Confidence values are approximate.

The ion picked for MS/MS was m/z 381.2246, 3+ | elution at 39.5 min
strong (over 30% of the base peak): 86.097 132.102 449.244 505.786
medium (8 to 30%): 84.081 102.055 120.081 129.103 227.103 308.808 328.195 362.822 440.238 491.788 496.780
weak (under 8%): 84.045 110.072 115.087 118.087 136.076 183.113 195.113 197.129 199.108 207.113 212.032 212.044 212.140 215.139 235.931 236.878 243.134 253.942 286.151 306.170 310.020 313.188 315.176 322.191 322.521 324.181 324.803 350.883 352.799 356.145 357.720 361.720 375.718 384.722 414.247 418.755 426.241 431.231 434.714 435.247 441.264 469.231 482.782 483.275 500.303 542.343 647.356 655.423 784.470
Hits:
- REKKPEELI (confidence 0.50)
- REKKPEELL (confidence 0.50)
Mass alone cannot separate the I and L versions.
Neutral mass: 1140.652 Da
Fragment matches (top candidate): 84.045 [imm. E-H2O] | 84.081 [imm. K-NH3] | 86.097 [imm. L/I] | 102.055 [imm. E] | 132.102 [y1] | 199.108 [int(PE-CO)] | 215.139 [int(EL-CO)] | 227.103 [int(PE)] | 243.134 [int(EL)] | 286.151 [b2] | 356.145 [int(PEE)] | 375.718 [b6-H2O²⁺] | 384.722 [b6²⁺] | 414.247 [b3] | 440.238 [b7-H2O²⁺] | 449.244 [b7²⁺] | 469.231 [int(PEEL)] | 496.780 [b8-H2O²⁺] | 505.786 [b8²⁺] | 542.343 [b4]

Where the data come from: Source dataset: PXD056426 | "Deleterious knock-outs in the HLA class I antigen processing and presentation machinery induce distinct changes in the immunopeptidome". Sample: Homo sapiens. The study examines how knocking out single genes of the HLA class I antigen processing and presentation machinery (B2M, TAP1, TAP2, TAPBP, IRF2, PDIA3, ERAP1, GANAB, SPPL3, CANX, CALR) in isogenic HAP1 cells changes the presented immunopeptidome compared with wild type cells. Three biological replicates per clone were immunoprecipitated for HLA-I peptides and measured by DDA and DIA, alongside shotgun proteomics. Experimental condition: strain: HAP1; material: cultured cells; extract: HLA class I immunopeptides (W6/32 immunoprecipitation). Data were acquired on peptides that had not been treated with a protease. For these measurements the instrument was Q Exactive HF and fragmentation was done by HCD.